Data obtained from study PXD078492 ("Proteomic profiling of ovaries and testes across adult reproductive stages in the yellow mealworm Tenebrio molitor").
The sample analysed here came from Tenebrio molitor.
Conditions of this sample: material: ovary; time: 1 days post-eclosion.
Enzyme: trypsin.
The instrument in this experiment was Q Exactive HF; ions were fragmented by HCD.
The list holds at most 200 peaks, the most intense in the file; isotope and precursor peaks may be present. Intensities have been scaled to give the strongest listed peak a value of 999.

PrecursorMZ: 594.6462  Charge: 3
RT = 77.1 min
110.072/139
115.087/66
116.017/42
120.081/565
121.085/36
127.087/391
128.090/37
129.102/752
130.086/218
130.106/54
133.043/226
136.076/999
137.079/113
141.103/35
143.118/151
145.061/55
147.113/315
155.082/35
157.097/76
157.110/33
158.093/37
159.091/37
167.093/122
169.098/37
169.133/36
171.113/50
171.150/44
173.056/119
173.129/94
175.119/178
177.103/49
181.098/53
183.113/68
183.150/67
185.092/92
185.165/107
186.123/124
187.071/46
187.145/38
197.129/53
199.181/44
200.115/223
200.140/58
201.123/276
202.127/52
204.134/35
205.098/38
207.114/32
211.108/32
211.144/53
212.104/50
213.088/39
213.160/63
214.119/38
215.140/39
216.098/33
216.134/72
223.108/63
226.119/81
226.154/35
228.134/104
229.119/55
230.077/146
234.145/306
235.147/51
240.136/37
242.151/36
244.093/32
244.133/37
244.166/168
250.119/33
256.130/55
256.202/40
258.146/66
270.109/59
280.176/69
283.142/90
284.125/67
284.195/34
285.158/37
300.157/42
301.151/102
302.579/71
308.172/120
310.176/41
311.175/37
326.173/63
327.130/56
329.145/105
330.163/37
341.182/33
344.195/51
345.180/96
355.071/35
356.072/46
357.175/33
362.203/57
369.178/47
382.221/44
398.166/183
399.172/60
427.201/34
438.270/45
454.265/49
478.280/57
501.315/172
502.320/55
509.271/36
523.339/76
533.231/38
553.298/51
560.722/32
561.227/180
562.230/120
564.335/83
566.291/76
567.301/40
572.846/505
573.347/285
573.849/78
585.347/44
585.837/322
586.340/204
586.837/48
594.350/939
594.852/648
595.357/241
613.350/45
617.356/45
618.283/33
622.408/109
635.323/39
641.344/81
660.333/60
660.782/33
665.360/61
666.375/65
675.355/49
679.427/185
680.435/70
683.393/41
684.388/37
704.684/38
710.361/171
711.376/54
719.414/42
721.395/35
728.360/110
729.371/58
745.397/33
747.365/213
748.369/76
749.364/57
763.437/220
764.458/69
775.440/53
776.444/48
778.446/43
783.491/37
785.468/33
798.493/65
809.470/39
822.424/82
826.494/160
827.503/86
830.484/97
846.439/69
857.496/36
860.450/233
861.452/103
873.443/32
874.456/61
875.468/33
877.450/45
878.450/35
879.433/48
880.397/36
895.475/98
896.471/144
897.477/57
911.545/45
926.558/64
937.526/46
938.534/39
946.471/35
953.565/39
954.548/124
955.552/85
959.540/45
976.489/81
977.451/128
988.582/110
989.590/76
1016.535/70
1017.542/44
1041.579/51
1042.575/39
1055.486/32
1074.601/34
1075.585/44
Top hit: (+57.02)-HLLGYSYQPLDKYK 55% or H(+57.02)LLGYSYQPLDKYK 20% or anything else 25%
Same sequence; the site is what is uncertain.
Peaks accounted for for the leading candidate: 110.07 = imm. H; 129.10 = y1-H2O; 130.09 = y1-NH3; 130.11 = y1-H2O isotope; 136.08 = imm. Y; 137.08 = imm. Y isotope; 147.11 = y1; 167.09 = a1; 280.18 = a2; 284.20 = int. LLG; 308.17 = b2; 310.18 = y2; 326.17 = int. PLD; 382.22 = y6 2+; 438.27 = y3; 454.27 = int. PLDK; 478.28 = b4; 553.30 = y4; 613.35 = a5; 641.34 = b5; 666.38 = y5; 710.36 = b6-H2O; 728.36 = b6; 763.44 = y6; 874.46 = y7-NH3